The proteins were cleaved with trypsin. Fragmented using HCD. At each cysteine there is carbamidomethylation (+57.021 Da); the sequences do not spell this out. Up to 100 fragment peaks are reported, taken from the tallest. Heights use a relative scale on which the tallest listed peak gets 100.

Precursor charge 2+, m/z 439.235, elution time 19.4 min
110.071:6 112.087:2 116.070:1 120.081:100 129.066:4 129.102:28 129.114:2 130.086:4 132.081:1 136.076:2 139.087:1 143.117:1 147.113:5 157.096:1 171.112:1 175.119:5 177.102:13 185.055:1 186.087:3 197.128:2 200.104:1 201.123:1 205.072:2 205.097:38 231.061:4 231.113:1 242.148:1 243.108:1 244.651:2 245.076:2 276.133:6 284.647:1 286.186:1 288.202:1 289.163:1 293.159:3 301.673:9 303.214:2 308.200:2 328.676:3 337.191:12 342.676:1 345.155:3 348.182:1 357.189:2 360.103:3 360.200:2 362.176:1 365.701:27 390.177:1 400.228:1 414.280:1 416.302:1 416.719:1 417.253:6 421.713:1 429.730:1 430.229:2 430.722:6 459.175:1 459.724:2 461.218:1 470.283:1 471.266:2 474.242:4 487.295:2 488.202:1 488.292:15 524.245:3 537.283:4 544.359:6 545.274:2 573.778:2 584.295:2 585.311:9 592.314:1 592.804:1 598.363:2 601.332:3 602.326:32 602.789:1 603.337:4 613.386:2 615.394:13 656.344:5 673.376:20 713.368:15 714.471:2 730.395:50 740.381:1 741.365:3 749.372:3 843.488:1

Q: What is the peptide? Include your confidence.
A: {"FGANANRK": "99%"}

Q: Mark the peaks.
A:
112.09  immonium R-NH3
120.08  immonium F
129.07  GA internal
129.10  y1-H2O
129.11  immonium R
130.09  y1-NH3
147.11  y1
177.10  a2
186.09  AN internal
205.10  b2
243.11  GAN internal
244.65  y4++
276.13  b3
286.19  y2-NH3
293.16  y5-NH3++
301.67  y5++
303.21  y2
328.68  y6-NH3++
337.19  y6++
357.19  y7-NH3++
365.70  y7++
390.18  b4
400.23  y3-NH3
417.25  y3
430.23  precursor-H2O++
430.72  precursor-NH3++
461.22  b5
470.28  y4-H2O
471.27  y4-NH3
488.29  y4
585.31  y5-NH3
656.34  y6-NH3
673.38  y6
713.37  y7-NH3
730.40  y7

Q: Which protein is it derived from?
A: V-type proton ATPase subunit E 1 (ATP6V1E1, P36543, Homo sapiens), residues 216 to 223 (not unique: other genes encoding it, 1).